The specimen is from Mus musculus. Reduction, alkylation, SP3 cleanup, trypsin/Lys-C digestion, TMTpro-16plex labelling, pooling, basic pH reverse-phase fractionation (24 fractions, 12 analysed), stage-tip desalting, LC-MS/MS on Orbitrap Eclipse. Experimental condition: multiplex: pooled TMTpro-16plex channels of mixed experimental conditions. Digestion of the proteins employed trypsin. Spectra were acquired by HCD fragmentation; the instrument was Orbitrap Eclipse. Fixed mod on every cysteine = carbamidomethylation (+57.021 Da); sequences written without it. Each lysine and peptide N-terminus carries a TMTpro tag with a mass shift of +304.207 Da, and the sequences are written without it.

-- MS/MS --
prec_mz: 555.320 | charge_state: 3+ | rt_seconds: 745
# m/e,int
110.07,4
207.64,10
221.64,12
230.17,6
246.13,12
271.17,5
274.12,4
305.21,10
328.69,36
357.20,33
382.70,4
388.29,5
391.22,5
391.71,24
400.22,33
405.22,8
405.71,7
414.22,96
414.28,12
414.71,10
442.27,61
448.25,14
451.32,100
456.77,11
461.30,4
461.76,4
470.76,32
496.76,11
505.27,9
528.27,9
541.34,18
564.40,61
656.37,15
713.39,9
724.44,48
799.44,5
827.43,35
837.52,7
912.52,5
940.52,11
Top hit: HVDGNLCIK
Chance of being right: 99%
Competing matches: none found
Modified residues: only the fixed ones; Calculated mass: 1662.9373 Da; Cleavages seen: 8 of 8; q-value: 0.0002; From protein: Signal recognition particle 9 kDa protein (Srp9, P49962); Residues: 33-41; Organism: Mus musculus; Neutral mass: 1662.938 Da
Labelled peaks:
451.32 y1
564.40 y2
724.44 y3
837.52 y4
442.27 b1
221.64 b1++
541.34 b2
271.17 b2++
656.37 b3
328.69 b3++
713.39 b4
357.20 b4++
827.43 b5
414.22 b5++
940.52 b6
470.76 b6++
405.22 b5-H2O++
405.71 b5-NH3++
461.76 b6-H2O++
414.28 a1
799.44 a5
912.52 a6
246.13 internal LC-CO
274.12 internal LC
110.07 imm H
305.21 whole tag